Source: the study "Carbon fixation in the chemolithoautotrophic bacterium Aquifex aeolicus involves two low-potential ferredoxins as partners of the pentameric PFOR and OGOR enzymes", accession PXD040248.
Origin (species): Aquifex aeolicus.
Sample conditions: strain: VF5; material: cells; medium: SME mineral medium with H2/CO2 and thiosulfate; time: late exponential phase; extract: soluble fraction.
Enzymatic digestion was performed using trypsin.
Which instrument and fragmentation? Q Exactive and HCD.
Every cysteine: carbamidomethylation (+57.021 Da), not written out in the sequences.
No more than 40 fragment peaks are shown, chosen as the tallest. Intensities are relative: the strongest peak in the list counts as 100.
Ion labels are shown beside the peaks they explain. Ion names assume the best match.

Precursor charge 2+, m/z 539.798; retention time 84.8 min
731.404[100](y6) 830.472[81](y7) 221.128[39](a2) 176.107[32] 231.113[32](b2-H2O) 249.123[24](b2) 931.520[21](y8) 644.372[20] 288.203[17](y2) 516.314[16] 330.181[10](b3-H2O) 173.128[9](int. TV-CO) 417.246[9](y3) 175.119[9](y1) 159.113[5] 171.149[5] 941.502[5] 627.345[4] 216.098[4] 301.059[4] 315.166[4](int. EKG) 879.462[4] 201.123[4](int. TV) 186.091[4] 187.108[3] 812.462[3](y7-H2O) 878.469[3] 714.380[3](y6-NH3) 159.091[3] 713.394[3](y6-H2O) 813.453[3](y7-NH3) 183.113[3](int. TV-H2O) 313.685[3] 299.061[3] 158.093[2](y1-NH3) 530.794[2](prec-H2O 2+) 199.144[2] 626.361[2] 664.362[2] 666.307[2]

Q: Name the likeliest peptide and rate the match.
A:
1. FTVEKGELR [99%]

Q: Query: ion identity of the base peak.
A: The annotation at m/z 731.404 is y6, which stands for the last 6 residues (EKGELR), charge 1+.

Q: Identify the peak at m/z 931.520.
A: The peak at m/z 931.520 is y8: the last 8 residues (TVEKGELR), charge 1+.

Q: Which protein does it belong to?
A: Reverse gyrase (ENJ61_06090, A0A7C5QIN9), residues 62 to 70.

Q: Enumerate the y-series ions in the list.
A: y1, y2, y3, y6, y7 and y8.